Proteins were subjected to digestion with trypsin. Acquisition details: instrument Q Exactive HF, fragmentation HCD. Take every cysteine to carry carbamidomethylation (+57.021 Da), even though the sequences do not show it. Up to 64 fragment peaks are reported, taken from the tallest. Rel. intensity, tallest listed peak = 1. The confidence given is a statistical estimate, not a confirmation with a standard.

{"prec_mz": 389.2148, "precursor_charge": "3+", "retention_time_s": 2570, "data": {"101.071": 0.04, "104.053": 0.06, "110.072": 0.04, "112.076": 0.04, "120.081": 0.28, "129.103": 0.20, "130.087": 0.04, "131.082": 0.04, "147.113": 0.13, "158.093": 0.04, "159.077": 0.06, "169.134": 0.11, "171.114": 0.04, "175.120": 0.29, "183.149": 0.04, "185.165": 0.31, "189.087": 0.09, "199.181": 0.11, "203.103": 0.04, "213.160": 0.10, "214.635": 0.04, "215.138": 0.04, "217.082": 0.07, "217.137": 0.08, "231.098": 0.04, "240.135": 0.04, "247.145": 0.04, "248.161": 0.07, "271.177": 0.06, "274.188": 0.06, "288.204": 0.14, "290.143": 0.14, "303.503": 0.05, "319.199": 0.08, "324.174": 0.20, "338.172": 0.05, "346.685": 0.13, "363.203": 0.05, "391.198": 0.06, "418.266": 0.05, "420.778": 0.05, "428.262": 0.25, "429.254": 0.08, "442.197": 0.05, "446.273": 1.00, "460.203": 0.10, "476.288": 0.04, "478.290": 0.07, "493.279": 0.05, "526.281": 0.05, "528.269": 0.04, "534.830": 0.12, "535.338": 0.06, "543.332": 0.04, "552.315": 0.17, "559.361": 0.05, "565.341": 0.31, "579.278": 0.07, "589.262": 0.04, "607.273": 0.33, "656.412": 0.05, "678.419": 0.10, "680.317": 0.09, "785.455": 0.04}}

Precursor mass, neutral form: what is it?
Using (m/z − 1.00728) × 3, the mass is 1164.623 Da.

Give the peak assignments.
175.120 -> y1; 288.204 -> y2; 446.273 -> y4; 559.361 -> y5; 217.082 -> b2; 460.203 -> b4; 607.273 -> b5; 158.093 -> y1-NH3; 271.177 -> y2-NH3; 428.262 -> y4-H2O; 214.635 -> y4-H2O^2; 442.197 -> b4-H2O; 589.262 -> b5-H2O; 189.087 -> a2; 579.278 -> a5; 131.082 -> internal-GT-CO; 159.077 -> internal-GT; 171.114 -> internal-LG; 215.138 -> internal-TI; 391.198 -> internal-KDF; 120.081 -> imm(F)

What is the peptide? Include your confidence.
SEKDFLGTIR - 0.99

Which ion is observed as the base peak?
Ion: y4. m/z: 446.273. Corresponds to the last 4 residues (GTIR), charge 1+.